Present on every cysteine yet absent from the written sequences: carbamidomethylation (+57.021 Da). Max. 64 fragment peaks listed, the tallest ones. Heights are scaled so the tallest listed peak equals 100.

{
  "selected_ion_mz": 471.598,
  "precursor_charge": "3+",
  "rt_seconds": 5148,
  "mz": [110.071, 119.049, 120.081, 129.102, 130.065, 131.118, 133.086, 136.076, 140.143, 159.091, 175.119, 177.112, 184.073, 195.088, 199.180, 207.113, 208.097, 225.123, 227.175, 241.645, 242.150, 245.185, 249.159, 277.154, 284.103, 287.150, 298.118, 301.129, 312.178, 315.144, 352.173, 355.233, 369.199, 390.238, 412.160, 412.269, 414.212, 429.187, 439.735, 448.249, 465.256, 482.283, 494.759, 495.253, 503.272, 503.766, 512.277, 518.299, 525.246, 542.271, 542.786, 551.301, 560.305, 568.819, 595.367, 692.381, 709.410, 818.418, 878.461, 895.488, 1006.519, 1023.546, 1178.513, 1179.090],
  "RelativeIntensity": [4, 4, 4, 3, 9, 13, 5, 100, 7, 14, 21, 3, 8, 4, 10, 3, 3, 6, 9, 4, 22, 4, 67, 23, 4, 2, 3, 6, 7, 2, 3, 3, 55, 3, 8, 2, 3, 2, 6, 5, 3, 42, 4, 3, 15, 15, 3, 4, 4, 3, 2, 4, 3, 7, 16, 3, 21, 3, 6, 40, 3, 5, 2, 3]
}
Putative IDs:
#1 YLLQWNLLGHR 99%
Modified residues: none | Monoisotopic mass: 1411.7725 Da | Share of listed intensity explained: 82% | Cleavages seen: 9 of 10 | Protein's organism: Phaffia rhodozyma | Neutral mass: 1411.772 Da | Order not fixed by the main ion series: Y1-L2
Marked peaks:
Imm-Y: 136.076
a_2: 249.159
y_3: 369.199
y_4: 482.283
y_7: 895.488
b_2: 277.154
LQ internal: 242.150
y_1: 175.119
y_6: 709.410
y_5: 595.367
y_8-17^2: 503.766
Imm-W: 159.091
LL-28 internal: 199.180
LL internal: 227.175
y_9^2: 568.819
y_2: 312.178
WN internal: 301.129
y_7-17^2: 439.735
y_7-17: 878.461
y_8: 1023.546
y_7^2: 448.249
y_4^2: 241.645
Imm-H: 110.071
GH internal: 195.088
b_4: 518.299
y_9-17^2: 560.305
y_8^2: 512.277
LQWN internal: 542.271
WNL internal: 414.212
y_8-17: 1006.519
y_3-17: 352.173
b_3: 390.238
LLQ internal: 355.233
y_6-17: 692.381
b_6: 818.418
y_4-17: 465.256
QWN internal: 429.187
QW-28 internal: 287.150
QW internal: 315.144

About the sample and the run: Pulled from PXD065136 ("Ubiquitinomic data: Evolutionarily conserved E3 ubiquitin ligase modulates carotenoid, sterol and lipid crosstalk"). The sample originates from Phaffia rhodozyma. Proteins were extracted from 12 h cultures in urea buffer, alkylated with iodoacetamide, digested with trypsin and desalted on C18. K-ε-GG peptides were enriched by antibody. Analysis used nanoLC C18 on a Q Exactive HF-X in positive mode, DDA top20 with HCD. Conditions of this sample: strain: CBS 6938; material: cells; time: 12 h culture; extract: K-ε-GG ubiquitin remnant peptide enrichment. Digest: trypsin. MS2 spectra: HCD, acquired on Q Exactive HF-X.